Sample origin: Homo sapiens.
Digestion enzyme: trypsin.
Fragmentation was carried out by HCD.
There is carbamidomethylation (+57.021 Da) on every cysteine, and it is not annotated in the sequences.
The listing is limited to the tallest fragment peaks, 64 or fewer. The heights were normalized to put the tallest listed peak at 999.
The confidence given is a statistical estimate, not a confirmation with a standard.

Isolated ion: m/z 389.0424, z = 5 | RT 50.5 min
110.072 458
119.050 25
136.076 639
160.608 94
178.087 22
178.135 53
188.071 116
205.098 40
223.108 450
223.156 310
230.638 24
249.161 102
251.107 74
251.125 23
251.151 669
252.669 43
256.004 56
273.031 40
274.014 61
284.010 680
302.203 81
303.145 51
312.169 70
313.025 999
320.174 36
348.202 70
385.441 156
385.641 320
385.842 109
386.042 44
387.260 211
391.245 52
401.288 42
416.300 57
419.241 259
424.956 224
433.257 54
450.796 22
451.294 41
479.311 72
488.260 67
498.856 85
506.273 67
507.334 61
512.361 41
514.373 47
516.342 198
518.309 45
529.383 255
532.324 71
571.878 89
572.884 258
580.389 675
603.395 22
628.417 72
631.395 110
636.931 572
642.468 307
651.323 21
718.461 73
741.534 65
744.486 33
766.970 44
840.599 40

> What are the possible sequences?
HLPASYLYRVVLLRLK (confidence 0.99)

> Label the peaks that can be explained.
imm(H) at 110.072, imm(Y) at 136.076, a2 at 223.156, b2 at 251.151, internal-YR at 320.174, b3 at 348.202, precursor-H2O^5 at 385.441, precursor-NH3^5 at 385.641, precursor-NH3^5 isotope at 385.842, precursor-NH3^5 2nd isotope at 386.042, y9^3 at 387.260, a4 at 391.245, y3 at 416.300, b4 at 419.241, y10^3 at 424.956, internal-LYR at 433.257, y11^3 at 479.311, b5-H2O at 488.260, y8^2 at 498.856, b5 at 506.273, y4-NH3 at 512.361, internal-YRVV at 518.309, y4 at 529.383, internal-LYRV at 532.324, y9-NH3^2 at 571.878, y9^2 at 580.389, y10-NH3^2 at 628.417, y10^2 at 636.931, y5 at 642.468, b6-H2O at 651.323, y11^2 at 718.461, y6 at 741.534, y7 at 840.599